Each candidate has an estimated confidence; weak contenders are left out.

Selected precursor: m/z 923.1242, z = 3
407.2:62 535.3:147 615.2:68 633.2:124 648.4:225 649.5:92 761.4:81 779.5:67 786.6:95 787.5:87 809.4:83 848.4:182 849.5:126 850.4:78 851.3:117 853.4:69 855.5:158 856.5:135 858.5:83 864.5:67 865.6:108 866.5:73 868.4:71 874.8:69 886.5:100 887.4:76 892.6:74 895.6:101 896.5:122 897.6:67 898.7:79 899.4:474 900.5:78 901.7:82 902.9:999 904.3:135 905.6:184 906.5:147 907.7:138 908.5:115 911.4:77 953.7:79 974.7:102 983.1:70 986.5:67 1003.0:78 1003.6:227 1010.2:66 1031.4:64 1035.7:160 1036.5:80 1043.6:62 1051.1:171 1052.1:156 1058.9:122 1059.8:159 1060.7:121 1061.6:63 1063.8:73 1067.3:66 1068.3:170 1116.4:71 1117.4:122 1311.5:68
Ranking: none found

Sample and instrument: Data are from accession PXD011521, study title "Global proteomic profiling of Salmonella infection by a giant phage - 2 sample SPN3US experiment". The protein sample was treated with trypsin for digestion. The instrument used was LTQ Orbitrap Velos. MS2 resolution: low (0.5 m/z tolerance).